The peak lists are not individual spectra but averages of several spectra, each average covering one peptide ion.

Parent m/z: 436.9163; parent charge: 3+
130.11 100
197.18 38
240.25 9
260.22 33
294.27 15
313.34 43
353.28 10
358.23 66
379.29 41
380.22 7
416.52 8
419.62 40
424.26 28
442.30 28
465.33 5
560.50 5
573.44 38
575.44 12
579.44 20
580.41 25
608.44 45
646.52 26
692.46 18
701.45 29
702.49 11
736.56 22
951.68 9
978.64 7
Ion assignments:
358.23 b_3
608.44 b_5
313.34 y_3-H2O
419.62 y_7(2+)
573.44 y_5
260.22 y_2
701.45 y_6
442.30 y_4-H2O
580.41 a_5
736.56 b_6
702.49 y_6 isotope
951.68 y_8
416.52 b_7-H2O(2+)
978.64 b_8
Proposed peptide: PM[+15.9949]ILHQIEALK
Probability correct: 0.99
PTMs: oxidation on M2
Formula: C59H101N15O16S
Calculated monoisotopic mass: 1307.7271 Da
Backbone bonds with an ion: 6 of 10
Residues whose order the peaks leave open: P1-I3, I7-E8, L10-K11

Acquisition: organism=Zea mays. Acquired with HCD fragmentation. Expect fragment mass errors of up to 0.5 m/z.